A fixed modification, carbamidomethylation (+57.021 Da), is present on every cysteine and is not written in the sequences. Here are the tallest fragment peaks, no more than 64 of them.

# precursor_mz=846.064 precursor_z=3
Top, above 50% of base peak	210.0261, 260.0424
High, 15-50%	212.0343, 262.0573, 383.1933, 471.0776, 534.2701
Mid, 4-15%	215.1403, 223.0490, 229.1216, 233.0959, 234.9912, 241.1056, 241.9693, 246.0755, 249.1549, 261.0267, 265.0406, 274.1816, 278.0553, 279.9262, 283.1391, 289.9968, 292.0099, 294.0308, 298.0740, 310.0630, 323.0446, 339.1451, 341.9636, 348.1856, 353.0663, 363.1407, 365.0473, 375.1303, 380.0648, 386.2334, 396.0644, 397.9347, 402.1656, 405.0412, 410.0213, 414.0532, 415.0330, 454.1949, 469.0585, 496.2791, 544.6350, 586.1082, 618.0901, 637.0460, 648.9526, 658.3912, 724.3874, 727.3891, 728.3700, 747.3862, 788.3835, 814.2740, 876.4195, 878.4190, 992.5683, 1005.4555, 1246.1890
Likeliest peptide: EVPGVEIMTSSCQLEENVMEVR
Estimated confidence: probable, 90%
Modifications: only the fixed ones
Explained intensity: 13%
Bond coverage: 7 of 21
Taxon: Saccharomyces cerevisiae
Ion assignments: 229.1216: b2, 383.1933: b4, 534.2701: y4, 724.3874: b7, 747.3862: y6, 876.4195: y7, 1005.4555: y8

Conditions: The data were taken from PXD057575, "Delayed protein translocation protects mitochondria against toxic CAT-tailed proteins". Organism(s): Saccharomyces cerevisiae. Sample details: material: cells; treatment: GFP-Trap pull-down of NS-mtGFP; medium: SLac-Ura with 0.5% galactose; time: 20 h growth; extract: on-bead tryptic digest. Enzymatic digestion was performed using trypsin. Run on impact II. Fragments with a clear isotope pattern were recalculated as singly charged ions.